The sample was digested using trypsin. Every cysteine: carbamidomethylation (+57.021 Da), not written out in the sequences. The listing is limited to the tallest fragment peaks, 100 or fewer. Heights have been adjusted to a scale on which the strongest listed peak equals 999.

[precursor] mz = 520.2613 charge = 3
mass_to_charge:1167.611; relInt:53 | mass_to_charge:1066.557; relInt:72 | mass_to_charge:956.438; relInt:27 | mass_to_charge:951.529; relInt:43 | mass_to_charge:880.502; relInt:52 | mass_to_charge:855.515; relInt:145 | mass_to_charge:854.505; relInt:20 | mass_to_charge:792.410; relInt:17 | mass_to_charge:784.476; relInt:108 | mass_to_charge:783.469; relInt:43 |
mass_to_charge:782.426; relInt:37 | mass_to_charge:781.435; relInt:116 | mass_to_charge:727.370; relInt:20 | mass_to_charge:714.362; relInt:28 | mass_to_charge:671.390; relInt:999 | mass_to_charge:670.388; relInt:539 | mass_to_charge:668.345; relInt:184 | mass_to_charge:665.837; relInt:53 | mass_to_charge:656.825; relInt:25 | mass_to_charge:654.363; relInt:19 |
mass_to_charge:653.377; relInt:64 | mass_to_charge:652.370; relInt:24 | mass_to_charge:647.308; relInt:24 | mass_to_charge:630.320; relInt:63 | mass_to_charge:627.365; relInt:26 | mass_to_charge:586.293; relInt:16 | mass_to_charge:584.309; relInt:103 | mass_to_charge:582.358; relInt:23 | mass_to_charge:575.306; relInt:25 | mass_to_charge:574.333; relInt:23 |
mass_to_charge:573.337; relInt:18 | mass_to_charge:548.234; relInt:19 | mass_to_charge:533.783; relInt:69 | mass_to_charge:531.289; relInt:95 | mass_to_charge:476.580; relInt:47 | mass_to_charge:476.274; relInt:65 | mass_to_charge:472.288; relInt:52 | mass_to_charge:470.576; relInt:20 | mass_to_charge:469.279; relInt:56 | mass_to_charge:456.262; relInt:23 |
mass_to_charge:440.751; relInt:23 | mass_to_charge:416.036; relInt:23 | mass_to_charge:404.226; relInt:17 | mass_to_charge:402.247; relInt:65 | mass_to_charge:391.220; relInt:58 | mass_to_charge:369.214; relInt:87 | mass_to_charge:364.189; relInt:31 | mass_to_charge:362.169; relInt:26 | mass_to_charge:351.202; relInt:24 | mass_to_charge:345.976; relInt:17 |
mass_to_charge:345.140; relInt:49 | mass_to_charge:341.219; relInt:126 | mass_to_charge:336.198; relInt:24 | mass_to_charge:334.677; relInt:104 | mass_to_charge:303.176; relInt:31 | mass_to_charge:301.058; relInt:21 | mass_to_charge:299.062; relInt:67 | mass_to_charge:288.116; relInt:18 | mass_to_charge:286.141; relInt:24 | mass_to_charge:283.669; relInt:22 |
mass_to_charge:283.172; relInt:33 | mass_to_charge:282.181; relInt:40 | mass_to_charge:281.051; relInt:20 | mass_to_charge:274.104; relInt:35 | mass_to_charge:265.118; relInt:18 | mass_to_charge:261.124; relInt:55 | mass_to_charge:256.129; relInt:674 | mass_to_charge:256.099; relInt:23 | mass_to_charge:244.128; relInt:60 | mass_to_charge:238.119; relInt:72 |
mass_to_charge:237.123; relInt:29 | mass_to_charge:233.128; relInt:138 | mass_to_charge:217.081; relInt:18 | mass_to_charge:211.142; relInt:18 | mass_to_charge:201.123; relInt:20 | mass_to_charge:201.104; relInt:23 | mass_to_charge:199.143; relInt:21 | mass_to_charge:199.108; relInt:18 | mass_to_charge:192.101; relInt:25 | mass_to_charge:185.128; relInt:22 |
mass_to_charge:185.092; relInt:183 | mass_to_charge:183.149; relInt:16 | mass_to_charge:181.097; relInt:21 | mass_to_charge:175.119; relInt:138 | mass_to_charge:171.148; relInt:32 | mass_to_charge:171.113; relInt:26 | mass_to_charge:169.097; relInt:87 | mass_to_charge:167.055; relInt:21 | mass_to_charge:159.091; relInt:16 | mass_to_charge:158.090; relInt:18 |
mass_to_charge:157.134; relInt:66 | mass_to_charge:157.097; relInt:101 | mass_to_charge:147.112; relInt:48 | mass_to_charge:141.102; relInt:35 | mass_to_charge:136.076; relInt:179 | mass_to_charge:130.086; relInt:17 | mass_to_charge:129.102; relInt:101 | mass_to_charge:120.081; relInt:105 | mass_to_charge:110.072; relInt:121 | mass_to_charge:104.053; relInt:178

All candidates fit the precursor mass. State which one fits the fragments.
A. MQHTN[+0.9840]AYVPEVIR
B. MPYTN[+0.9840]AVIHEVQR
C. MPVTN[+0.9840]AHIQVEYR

Best fit: B
b and y ions matched in the spectrum: 3 for A, 18 for B and 4 for C.

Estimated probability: 99%
Fragment matches: immonium M at 104.053, immonium H at 110.072, immonium Y at 136.076, y1-NH3 at 158.090, y1 at 175.119, a2 at 201.104, int(N[+0.9840]AV) at 286.141, int(TN[+0.9840]A) at 288.116, y2 at 303.176, y5++ at 334.677, int(PYT) at 362.169, y6++ at 391.220, y3 at 402.247, y7++ at 440.751, y8++ at 476.274, y12+++ at 476.580, y4 at 531.289, y9++ at 533.783, int(PYTN[+0.9840]A) at 548.234, y10-H2O++ at 575.306, y10++ at 584.309, y11-H2O++ at 656.825, y11++ at 665.837, y5 at 668.345, y12++ at 714.362, y6 at 781.435, y7 at 880.502, y8 at 951.529, y9 at 1066.557, y10 at 1167.611